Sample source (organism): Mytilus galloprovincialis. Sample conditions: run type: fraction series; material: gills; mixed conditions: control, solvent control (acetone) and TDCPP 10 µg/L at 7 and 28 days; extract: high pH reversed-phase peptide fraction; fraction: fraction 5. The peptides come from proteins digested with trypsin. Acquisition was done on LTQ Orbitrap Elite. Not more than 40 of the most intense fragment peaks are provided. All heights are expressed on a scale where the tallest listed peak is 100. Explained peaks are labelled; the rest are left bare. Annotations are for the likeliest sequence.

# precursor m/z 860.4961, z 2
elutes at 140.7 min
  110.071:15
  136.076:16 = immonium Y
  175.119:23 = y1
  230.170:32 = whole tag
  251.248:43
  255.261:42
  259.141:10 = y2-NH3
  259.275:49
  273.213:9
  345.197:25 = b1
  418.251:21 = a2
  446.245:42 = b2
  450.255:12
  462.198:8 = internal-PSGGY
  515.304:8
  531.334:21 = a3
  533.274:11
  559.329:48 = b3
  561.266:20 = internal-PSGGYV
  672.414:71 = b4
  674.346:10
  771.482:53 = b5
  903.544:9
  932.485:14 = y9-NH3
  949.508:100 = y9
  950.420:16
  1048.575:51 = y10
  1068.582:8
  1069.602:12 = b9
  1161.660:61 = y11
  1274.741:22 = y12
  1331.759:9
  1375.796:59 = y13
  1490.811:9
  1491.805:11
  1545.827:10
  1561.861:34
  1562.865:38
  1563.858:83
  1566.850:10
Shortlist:
1. (tmt)-DTIIVPSGGYVITR (confidence 0.99)
Mods: a TMT 6/10/11-plex tag on the N-terminus; Molecular formula: C75[13C]4H131N18[15N]O23; Calculated monoisotopic mass: 1718.9770 Da; Cleavages seen: 7 of 13; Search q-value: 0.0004; Source protein: Uncharacterized protein (MGAL_10B039392, A0A8B6ENM9); Protein positions: 574-587; Organism: Mytilus galloprovincialis; Residues whose order the peaks leave open: P6-G9, Y10-T13